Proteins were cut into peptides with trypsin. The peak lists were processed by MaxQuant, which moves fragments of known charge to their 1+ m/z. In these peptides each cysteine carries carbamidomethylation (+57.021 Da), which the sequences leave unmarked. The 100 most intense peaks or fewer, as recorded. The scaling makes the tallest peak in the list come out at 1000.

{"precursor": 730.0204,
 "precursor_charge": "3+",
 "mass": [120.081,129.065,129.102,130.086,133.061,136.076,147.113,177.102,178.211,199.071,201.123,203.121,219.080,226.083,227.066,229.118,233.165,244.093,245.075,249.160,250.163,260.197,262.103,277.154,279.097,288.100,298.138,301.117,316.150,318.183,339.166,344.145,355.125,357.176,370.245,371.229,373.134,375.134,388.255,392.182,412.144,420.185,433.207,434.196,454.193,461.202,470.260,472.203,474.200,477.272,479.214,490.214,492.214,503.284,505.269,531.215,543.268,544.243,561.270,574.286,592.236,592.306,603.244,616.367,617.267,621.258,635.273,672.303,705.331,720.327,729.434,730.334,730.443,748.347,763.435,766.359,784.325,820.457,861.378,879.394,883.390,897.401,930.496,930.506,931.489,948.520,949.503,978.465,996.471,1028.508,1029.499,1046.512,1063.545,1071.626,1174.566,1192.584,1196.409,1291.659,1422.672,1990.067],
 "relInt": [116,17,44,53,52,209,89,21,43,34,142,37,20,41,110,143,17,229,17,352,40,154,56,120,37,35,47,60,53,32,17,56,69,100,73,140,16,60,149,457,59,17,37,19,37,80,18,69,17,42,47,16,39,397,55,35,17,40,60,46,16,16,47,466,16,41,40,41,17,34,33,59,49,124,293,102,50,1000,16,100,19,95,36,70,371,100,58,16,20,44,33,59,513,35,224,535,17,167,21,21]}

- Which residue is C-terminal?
  Lysine (K).

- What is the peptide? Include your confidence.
  LYDISSSMVEDQGFLDQLK
Conf.: high

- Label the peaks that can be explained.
  immonium F = 120.081, y(1)-18 = 129.102, y(1)-17 = 130.086, immonium Y = 136.076, y(1) = 147.113, int. IS = 201.123, int. SM = 219.080, int. ED-18 = 227.066, int. DI = 229.118, int. DQ = 244.093, int. ED = 245.075, a(2) = 249.160, a(2) iso1 = 250.163, y(2) = 260.197, int. SSS = 262.103, b(2) = 277.154, int. YD = 279.097, int. DIS-18 = 298.138, int. DQG = 301.117, int. DIS = 316.150, int. GFL = 318.183, int. VED = 344.145, int. EDQ-18 = 355.125, int. LDQ = 357.176, y(3)-18 = 370.245, y(3)-17 = 371.229, int. EDQ = 373.134, y(3) = 388.255, b(3) = 392.182, int. GFLD = 433.207, int. LDQL = 470.260, int. VEDQ = 472.203, a(4) = 477.272, int. YDIS = 479.214, y(4) = 503.284, b(4) = 505.269, b(5)-18 = 574.286, y(5) = 616.367, b(7)-18 = 748.347, y(6) = 763.435, b(7) = 766.359, y(7) = 820.457, b(8)-18 = 879.394, b(8) = 897.401, y(8)-18 = 930.506, y(8)-17 = 931.489, y(8) = 948.520, b(9)-18 = 978.465, b(9) = 996.471, y(9)-17 = 1046.512, y(9) = 1063.545, y(10)-18 = 1174.566, y(10) = 1192.584, y(11) = 1291.659

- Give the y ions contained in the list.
  y1, y2, y3, y4, y5, y6, y7, y8, y9, y10 and y11.

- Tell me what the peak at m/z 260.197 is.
  At m/z 260.197: y(2), corresponding to the last 2 residues (LK), charge 1+.